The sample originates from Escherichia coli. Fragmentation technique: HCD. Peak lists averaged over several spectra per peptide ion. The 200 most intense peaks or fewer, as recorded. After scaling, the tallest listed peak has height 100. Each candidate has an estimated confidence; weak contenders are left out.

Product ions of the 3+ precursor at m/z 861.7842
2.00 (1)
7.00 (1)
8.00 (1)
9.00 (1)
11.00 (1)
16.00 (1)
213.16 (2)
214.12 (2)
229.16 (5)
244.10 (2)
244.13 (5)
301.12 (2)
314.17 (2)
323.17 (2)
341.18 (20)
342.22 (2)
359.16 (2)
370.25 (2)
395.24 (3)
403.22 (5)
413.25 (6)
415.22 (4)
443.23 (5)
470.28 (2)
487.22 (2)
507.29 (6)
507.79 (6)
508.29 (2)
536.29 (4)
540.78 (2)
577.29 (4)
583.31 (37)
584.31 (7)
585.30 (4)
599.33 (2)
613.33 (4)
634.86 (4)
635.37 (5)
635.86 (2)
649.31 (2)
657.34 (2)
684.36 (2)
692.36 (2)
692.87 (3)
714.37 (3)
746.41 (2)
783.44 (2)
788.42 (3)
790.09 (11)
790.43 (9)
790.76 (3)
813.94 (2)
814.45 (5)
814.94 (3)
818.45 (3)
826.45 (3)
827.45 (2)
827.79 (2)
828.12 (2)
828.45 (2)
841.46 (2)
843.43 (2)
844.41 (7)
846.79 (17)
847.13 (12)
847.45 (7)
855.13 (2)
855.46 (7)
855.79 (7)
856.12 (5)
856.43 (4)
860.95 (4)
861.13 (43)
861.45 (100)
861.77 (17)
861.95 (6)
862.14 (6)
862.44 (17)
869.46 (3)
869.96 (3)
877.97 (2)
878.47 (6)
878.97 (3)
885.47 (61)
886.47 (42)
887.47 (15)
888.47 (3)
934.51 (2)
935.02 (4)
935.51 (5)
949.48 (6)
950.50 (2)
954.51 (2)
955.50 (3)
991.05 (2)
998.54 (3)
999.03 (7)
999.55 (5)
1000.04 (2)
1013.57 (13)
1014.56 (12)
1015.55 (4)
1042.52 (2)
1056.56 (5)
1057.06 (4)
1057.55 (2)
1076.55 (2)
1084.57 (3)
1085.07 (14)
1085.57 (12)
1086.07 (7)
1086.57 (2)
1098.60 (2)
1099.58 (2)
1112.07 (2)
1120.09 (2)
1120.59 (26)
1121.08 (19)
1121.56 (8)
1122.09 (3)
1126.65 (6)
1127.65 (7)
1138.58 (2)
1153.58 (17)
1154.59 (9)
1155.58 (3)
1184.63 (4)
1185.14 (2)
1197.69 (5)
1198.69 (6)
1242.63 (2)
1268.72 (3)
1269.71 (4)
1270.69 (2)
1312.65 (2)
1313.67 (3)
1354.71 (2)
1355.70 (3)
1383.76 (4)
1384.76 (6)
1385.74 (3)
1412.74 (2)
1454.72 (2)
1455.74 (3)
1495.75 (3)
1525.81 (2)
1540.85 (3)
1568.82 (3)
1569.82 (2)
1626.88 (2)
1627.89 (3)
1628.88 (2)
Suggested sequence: GLKAGD(+45.99)QIQSGVDAAIKPGNTLPMR 99%
Molecular formula: C109H187N33O35S2
Monoisotopic mass: 2582.3309 Da
Share of listed intensity explained: 31%
Backbone bonds with an ion: 13 of 24
Organism: Escherichia coli
Residues whose order the peaks leave open: G1-A4, G5-D6, S10-V12, G19-L22, P23-R25
Fragment assignments:
y3 +PMR	403.22
y7	788.42
y8 +P	885.47
y8++	443.23
y9 +K	1013.57
y9++	507.29
y10 +I	1126.65
y11 +A	1197.69
y12 +A	1268.72
y12++	634.86
y13 +D	1383.76
y16 +SGV	1626.88
y16++	813.94
y17++ +Q	877.97
y18++ +I	934.51
y19++ +Q	998.54
b4	370.25
b8++	415.22
y6-NH3	714.37
y17-NH3++	869.46
b13-H2O++	649.31
precursor-H2O+++	855.79
SGV internal	244.13
SGVD internal	359.16
y9++ iso1	507.79
y9++ iso2	508.29
y12++ iso1	635.37
precursor-H2O+++ iso1	856.12
y17-NH3++ iso1	869.96
y8 iso1	886.47
y8 iso2	887.47
y8 iso3	888.47
y18++ iso1	935.02
y18++ iso2	935.51
y9 iso1	1014.56
y9 iso2	1015.55
y10 iso1	1127.65
y11 iso1	1198.69
y12 iso1	1269.71
y12 iso2	1270.69
y13 iso1	1384.76
y13 iso2	1385.74
y16 iso1	1627.89
y16 iso2	1628.88